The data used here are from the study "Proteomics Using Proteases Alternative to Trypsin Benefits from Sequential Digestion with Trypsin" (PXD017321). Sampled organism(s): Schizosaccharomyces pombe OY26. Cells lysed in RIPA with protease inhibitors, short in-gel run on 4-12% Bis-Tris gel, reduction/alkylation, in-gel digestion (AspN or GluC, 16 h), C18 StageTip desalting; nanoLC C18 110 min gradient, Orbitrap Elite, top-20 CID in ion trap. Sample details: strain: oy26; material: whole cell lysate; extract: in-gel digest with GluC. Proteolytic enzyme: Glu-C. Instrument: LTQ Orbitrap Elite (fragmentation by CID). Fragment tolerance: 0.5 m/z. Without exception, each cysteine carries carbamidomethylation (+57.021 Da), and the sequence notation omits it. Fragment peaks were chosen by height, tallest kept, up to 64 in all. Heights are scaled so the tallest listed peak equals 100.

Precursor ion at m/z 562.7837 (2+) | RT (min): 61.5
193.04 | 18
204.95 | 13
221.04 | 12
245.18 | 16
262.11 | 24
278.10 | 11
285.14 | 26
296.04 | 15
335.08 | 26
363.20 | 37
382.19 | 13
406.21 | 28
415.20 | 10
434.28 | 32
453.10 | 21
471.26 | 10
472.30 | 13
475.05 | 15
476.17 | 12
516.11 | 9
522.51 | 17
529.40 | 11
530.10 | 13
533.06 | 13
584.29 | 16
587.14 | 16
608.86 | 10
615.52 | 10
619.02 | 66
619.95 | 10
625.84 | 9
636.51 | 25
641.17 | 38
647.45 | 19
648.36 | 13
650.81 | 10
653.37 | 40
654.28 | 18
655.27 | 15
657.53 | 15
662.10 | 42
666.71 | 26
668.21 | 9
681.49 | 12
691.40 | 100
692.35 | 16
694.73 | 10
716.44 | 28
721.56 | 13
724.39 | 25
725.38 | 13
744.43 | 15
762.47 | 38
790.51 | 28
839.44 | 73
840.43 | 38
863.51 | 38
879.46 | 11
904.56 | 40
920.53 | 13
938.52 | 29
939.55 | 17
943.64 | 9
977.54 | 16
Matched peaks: y3 at 262.11, y4 at 363.20, y7 at 691.40, y8 at 790.51, y9 at 904.56, b2 at 221.04, b3 at 335.08, b4 at 434.28, b7 at 762.47, b8 at 863.51, b9 at 920.53, b10 at 977.54, b7-H2O at 744.43, a4 at 406.21, y7+i at 692.35
Top hit: GYNVKSITGGE
Certainty: near certain
Modified residues: none
Calculated monoisotopic mass: 1123.5510 Da
Precursor mass error: +1.7 ppm
Intensity explained: 33%
Source protein: Protein pim1 (pim1, P28745)
Protein's organism: Schizosaccharomyces pombe
Observed mass: 1123.553 Da
Residues the ladder does not order: G1-Y2, K5-I7